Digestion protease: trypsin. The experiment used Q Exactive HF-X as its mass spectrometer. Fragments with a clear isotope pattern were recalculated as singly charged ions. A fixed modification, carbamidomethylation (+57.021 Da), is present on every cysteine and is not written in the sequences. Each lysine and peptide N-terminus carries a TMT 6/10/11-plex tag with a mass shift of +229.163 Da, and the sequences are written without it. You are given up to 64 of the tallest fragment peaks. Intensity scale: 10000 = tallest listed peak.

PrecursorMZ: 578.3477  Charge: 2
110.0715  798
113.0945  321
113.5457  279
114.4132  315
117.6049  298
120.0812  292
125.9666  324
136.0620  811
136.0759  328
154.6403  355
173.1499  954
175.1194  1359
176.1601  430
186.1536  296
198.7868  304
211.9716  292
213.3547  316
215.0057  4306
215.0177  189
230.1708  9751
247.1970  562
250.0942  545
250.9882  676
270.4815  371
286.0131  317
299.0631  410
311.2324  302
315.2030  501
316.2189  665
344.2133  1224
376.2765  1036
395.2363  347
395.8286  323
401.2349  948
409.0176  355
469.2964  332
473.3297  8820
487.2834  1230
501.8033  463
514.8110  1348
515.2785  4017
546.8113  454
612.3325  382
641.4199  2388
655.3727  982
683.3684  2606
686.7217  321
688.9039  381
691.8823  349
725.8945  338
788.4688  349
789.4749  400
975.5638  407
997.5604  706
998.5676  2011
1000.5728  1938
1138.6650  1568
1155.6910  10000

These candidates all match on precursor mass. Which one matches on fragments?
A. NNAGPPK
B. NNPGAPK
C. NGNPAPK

Choice C, NGNPAPK. b and y ions matched: 4 for A, 5 for B and 8 for C.

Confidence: 95%
Ions assigned: {"whole tag": 230.1708, "a1": 316.2189, "b1": 344.2133, "y1": 376.2765, "b2": 401.2349, "y2": 473.3297, "a3": 487.2834, "b3": 515.2785, "b4": 612.3325, "y4": 641.4199, "a5": 655.3727, "b5": 683.3684, "parent": 1155.6910}